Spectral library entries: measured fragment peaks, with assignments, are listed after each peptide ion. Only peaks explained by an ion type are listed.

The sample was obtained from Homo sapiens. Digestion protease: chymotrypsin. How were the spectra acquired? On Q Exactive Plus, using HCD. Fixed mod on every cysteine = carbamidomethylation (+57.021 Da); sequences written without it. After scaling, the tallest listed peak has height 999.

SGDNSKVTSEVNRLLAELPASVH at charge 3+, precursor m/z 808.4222
102.055:71 E immonium;
110.072:314 H immonium;
156.077:999 y1;
201.124:48 internal-VT;
238.120:55 internal-PAS-H2O;
255.145:104 y2;
256.130:47 internal-PAS;
342.177:72 y3;
461.160:63 b5;
510.267:144 y5;
589.265:40 b6;
688.328:112 b7;
722.061:38 y20+++;
744.372:42 b14++;
800.919:42 b15++;
802.421:80 parent-H2O+++;
802.750:161 parent-NH3+++;
823.433:61 y8;
836.427:40 b16++;
868.466:142 y16++;
900.955:127 b17++;
918.006:151 y17++;
948.495:59 b18-H2O++;
957.499:215 b18++;
982.043:49 y18++;
1041.543:47 b20++;
1076.054:64 b21-H2O++;
1085.063:52 b21++;
1125.593:78 b22-H2O++;
1134.591:54 b22++
Match confidence: confident, 99%